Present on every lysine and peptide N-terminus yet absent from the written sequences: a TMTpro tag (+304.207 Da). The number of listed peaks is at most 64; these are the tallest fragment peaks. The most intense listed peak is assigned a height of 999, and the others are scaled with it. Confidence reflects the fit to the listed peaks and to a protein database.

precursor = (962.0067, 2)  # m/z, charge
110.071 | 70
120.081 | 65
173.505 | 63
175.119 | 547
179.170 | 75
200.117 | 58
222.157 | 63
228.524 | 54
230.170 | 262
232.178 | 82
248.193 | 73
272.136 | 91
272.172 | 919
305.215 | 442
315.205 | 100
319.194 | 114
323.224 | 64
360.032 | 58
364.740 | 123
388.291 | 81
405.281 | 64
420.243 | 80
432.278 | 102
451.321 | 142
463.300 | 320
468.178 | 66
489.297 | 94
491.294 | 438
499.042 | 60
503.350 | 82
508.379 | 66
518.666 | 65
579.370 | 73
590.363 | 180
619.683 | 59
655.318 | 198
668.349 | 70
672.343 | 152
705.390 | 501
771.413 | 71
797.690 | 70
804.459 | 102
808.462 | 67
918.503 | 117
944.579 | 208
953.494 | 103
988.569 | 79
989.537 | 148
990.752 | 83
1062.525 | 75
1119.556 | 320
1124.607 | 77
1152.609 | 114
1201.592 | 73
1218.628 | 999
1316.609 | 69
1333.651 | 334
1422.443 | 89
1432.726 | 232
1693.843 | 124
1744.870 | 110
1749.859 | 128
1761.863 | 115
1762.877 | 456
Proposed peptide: WVDVGGAYVGPTQNR
Reliability: very strong, 99%
Lower-ranked matches: none in contention
Formula: C80[13C]7H132N22[15N]2O25; Share of listed intensity explained: 53%; Backbone bonds with an ion: 10 of 14; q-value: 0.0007; Protein: Amine oxidase [flavin-containing] A (Maoa, Q64133); Residues: 62-76; Taxon: Mus musculus; Stretches of unproven order: G10-N14
Annotation: 175.12 (y1); 672.34 (y6); 771.41 (y7); 1062.53 (y10); 1119.56 (y11); 1218.63 (y12); 1333.65 (y13); 1432.73 (y14); 491.29 (b1); 590.36 (b2); 705.39 (b3); 804.46 (b4); 918.50 (b6); 989.54 (b7); 1152.61 (b8); 272.14 (y2-NH3); 655.32 (y6-NH3); 1201.59 (y12-NH3); 463.30 (a1); 1124.61 (a8); 953.49 (p-NH3++); 305.22 (whole tag)

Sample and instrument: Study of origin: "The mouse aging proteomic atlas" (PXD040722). Sample origin: Mus musculus. Recorded for this sample: strain: C57BL/6J; genotype: wild type; mixed in run: ages 6, 15, 24 and 30 months. Peptides were generated by digestion with trypsin. Recorded on Orbitrap Fusion Lumos.